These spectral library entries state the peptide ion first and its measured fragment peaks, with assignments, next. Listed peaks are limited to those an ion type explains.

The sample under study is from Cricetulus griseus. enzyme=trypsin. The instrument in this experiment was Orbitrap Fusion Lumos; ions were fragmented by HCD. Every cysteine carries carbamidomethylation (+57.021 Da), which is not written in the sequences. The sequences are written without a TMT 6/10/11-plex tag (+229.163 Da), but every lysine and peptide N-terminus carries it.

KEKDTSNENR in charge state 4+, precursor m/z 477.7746
835.3574: 13 y7
746.4431: 12 b7^2 iso1
745.9449: 11 b7^2
720.3271: 73 y6
619.2803: 22 y5
540.6458: 33 b8^3
532.2463: 10 y4
497.6312: 60 b7^3
473.7701: 10 precursor-NH3^4 iso1
473.5199: 24 precursor-NH3^4
459.6161: 22 b6^3
430.6058: 15 b5^3
396.9236: 100 b4^3
358.7392: 11 b2^2
358.5818: 8 b3^3
294.2183: 10 b1^2
289.1620: 94 y2
272.1354: 29 y2-NH3
230.1702: 90 tag ion
175.1189: 89 y1
158.0923: 16 y1-NH3
Chance of being right: 0.99

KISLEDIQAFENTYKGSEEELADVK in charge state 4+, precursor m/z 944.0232
1456.8781: 3 b9
1385.8403: 5 b8
1305.6738: 9 y10
1287.6581: 2 y10-H2O
1259.1520: 3 y18^2 iso1
1258.6488: 1 y18^2
1257.7819: 7 b7
1248.6515: 2 y9
1195.1224: 9 y17^2 iso1
1194.6198: 4 y17^2
1186.1132: 2 y17-NH3^2
1161.6210: 2 y8
1159.6039: 8 y16^2 iso1
1159.1036: 5 y16^2
1150.5947: 1 y16-NH3^2
1144.6981: 22 b6
1086.0693: 6 y15^2 iso1
1085.5684: 4 y15^2
1077.0624: 3 y15-NH3^2
1032.5769: 4 y7
1029.6710: 5 b5
1021.0469: 3 y14^2
1012.5363: 3 y14-NH3^2
964.5271: 4 y13^2 iso1
964.0255: 3 y13^2
914.0027: 5 y12^2 iso1
913.5021: 3 y12^2
903.5347: 4 y6
900.6279: 3 b4
866.9993: 2 b11^2
831.9697: 3 y11^2
802.9780: 3 b10^2 iso1
802.4765: 2 b10^2
787.5436: 3 b3
774.4927: 7 y5
728.9429: 14 b9^2
720.4316: 2 b9-NH3^2
700.5124: 4 b2
693.4242: 31 b8^2
661.4087: 14 y4
629.3951: 20 b7^2
590.3714: 11 y3
587.4286: 6 b1
572.8530: 100 b6^2
563.8477: 2 b6-H2O^2
515.3398: 11 b5^2
475.3441: 38 y2
450.8179: 5 b4^2
394.2761: 8 b3^2
376.2764: 25 y1
350.7602: 3 b2^2
294.2179: 3 b1^2
277.1185: 2 internal FE
244.0929: 1 internal EN
230.1703: 38 tag ion
201.1235: 2 internal IS
136.0757: 2 immonium Y
120.0808: 6 immonium F
Chance of being right: 0.99

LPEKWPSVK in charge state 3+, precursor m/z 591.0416
845.5089: 11 y5
770.4401: 8 internal PEKW
714.9351: 44 y8^2
666.4081: 2 y7^2
659.4293: 54 y4
648.8901: 4 b7^2
641.4188: 2 y4-H2O
639.8856: 2 b7-H2O^2
601.8873: 7 y6^2
584.3612: 9 internal PEK
569.3505: 6 b3
562.3770: 8 y3
556.8475: 6 b5^2
544.3668: 2 y3-H2O
541.3541: 2 a3
475.3444: 7 y2
463.8073: 10 b4^2
376.2766: 29 y1
343.2550: 38 b1
315.2597: 30 a1
230.1704: 100 tag ion
159.0918: 2 immonium W
Chance of being right: 0.99

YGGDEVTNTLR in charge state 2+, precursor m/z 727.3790
1166.5536: 7 b9
1148.5404: 6 b9-H2O
1138.5565: 3 a9
1065.5054: 17 b8
1061.5225: 36 y10
1037.5116: 3 a8
1004.5013: 5 y9
951.4636: 13 b7
933.4525: 10 b7-H2O
923.4653: 3 a7
850.4147: 30 b6
832.4529: 33 y7
822.4196: 9 a6
814.4428: 4 y7-H2O
751.3463: 56 b5
723.3524: 10 a5
718.3734: 7 precursor-H2O^2
703.4103: 11 y6
622.3041: 41 b4
604.3412: 5 y5
587.3157: 3 y5-NH3
507.2761: 4 b3
503.2954: 5 y4
486.2675: 7 y4-NH3
474.2428: 3 y8^2
450.2546: 5 b2
393.2338: 13 b1
389.2516: 4 y3
372.2248: 2 y3-NH3
365.2396: 15 a1
359.1199: 3 internal GGDE
317.1461: 4 internal TNT
299.1353: 5 internal TNT-H2O
288.2035: 7 y2
271.1766: 7 y2-NH3
230.1703: 100 tag ion
175.1190: 48 y1
158.0925: 9 y1-NH3
136.0758: 4 immonium Y
Chance of being right: 0.99